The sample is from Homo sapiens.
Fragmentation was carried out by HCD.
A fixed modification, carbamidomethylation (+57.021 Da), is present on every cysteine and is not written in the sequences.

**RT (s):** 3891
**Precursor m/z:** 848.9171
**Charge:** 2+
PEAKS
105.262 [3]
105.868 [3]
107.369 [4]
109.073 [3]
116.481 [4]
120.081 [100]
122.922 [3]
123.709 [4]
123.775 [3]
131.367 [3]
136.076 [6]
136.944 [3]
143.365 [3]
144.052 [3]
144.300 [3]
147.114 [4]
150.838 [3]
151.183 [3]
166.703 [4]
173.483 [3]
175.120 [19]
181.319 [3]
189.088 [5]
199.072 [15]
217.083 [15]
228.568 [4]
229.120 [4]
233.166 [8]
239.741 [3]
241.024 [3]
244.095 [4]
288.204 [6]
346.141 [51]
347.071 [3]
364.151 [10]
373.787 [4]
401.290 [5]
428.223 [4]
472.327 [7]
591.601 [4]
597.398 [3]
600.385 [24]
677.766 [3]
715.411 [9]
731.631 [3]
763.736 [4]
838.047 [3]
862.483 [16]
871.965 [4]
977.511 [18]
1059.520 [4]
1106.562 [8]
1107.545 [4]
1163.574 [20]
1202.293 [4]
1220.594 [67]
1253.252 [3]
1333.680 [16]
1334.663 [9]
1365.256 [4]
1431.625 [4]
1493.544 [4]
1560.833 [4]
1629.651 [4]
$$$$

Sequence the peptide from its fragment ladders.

Neutral mass 1695.820 Da (precursor m/z 848.9171, 2+).

Starting from water plus a proton (19.018), the y series reads from the C-terminus:
y1 175.120: +156.102 = R
y2 288.204: +113.084 = L/I
y3 401.290: +113.086 = L/I
y4 472.327: +71.037 = A
y5 600.385: +128.058 = Q
y6 715.411: +115.026 = D
y7 862.483: +147.072 = F
y8 977.511: +115.028 = D
y9 1106.562: +129.051 = E
y10 1163.574: +57.012 = G
y11 1220.594: +57.020 = G
y12 1333.680: +113.086 = L/I
Step from the final y ion to the whole peptide (MH+): 363.15 = a gap, left open

b series (read from the N-terminus; start 1.007, a proton):
b2 217.083: +216.076 = possibly D + T, or E + S
b3 364.151: +147.068 = F

Putting the steps together: [216.076]FLGGEDFDQALLR. This is not a full sequence. Read L as L or I.

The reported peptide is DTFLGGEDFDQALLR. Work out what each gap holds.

DT accounts for the 216.076 gap (calc. 216.075).
Its calculated mass is 1695.810 Da, and the precursor gives 1695.820.

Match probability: 99%
Ions assigned:
120.081,immonium F
1220.594,y_11
346.141,b_3-H2O
600.385,y_5
1163.574,y_10
175.120,y_1
977.511,y_8
1333.680,y_12
862.483,y_7
217.083,b_2
199.072,b_2-H2O
364.151,b_3
715.411,y_6
1106.562,y_9
472.327,y_4
288.204,y_2
401.290,y_3
189.088,a_2
244.095,int DQ